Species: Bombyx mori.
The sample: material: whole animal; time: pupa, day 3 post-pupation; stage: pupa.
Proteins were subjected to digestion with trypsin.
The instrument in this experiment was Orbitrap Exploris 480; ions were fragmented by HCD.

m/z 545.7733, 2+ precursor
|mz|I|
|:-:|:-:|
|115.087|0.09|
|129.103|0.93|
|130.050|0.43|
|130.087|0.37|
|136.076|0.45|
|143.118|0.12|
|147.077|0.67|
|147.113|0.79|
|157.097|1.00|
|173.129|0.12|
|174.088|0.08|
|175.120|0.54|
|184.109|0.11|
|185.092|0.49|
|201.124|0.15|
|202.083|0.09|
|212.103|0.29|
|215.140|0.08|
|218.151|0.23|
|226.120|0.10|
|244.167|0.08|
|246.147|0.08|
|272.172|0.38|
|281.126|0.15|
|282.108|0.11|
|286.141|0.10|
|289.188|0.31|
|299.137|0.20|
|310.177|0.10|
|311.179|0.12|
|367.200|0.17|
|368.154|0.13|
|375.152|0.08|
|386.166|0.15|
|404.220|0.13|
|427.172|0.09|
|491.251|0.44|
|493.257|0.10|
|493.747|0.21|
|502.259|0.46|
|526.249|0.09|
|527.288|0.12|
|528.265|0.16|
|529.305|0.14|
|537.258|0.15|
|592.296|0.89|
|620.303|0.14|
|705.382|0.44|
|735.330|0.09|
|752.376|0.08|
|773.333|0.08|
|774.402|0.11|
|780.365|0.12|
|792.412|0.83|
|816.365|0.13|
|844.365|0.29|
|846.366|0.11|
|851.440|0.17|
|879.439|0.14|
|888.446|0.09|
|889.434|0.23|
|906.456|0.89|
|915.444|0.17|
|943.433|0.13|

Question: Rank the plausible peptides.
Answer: SPNSLTSDAAK, probability 0.99

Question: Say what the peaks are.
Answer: y1 147.113 | y2 218.151 | y3 289.188 | y4 404.220 | y5 491.251 | y6 592.296 | y7 705.382 | y8 792.412 | y9 906.456 | y10++ 502.259 | b2 185.092 | b3 299.137 | b4 386.166 | y1-H2O 129.103 | y1-NH3 130.087 | y2-NH3 201.124 | y8-H2O 774.402 | y9-H2O 888.446 | y9-NH3 889.434 | y10-H2O++ 493.257 | y10-NH3++ 493.747 | b3-H2O 281.126 | b3-NH3 282.108 | b4-H2O 368.154 | a2 157.097 | parent-NH3++ 537.258 | int(NS-CO) 174.088 | int(PN-CO) 184.109 | int(NS) 202.083 | int(PN) 212.103 | int(LT) 215.140 | int(TSDA) 375.152

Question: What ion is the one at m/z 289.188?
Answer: m/z 289.188 = y3; the last 3 residues (AAK), charge 1+.

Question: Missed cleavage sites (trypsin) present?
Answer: Zero.